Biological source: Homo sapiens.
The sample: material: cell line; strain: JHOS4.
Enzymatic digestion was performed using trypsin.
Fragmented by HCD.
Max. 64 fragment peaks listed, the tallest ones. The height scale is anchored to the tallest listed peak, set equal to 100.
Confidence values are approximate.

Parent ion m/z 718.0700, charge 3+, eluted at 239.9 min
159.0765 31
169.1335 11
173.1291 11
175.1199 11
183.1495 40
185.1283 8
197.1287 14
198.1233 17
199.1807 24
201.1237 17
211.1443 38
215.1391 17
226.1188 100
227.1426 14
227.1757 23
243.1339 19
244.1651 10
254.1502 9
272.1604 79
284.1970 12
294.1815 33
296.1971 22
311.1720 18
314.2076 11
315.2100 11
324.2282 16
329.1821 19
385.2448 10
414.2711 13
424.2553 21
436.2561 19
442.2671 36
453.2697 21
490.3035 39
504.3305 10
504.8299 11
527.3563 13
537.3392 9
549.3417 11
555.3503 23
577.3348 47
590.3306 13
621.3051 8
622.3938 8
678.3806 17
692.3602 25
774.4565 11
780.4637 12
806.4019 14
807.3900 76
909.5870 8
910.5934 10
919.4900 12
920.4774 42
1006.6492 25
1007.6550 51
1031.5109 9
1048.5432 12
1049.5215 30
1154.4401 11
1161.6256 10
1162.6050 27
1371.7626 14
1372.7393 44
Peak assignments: 294.1815 y2, 197.1287 y3^2, 490.3035 y4, 577.3348 y5, 692.3602 y6, 807.3900 y7, 920.4774 y8, 1049.5215 y9, 1162.6050 y10, 1372.7393 y12, 159.0765 b2, 272.1604 b3, 385.2448 b4, 442.2671 b5, 555.3503 b6, 780.4637 b8, 1031.5109 y9-H2O, 254.1502 b3-H2O, 424.2553 b5-H2O, 537.3392 b6-H2O, 244.1651 a3, 414.2711 a5, 527.3563 a6, 183.1495 int(LP-CO), 185.1283 int(AI), 198.1233 int(PQ-CO), 199.1807 int(IL-CO), 211.1443 int(LP), 215.1391 int(LE-CO), 226.1188 int(PQ), 227.1757 int(IL), 243.1339 int(LE), 284.1970 int(ILG), 324.2282 int(PLL), 436.2561 int(LPQP), 453.2697 int(PLLE), 549.3417 int(PQPLL), 678.3806 int(PQPLLE)
Best match: SAILGLPQPLLELN(+0.98)DSPVFK
P(correct): 0.99
Mods: deamidation on N14
Molecular formula: C100H162N22O30
Calculated monoisotopic mass: 2151.1827 Da
Precursor mass error: +2.5 ppm
Matched intensity: 73%
Protein match: Exportin-5 (XPO5, Q9HAV4)
Protein positions: 811-830
Neutral mass: 2151.188 Da
Order not shown by the fragments: S1-A2, P7-Q8, P9-L10, F19-K20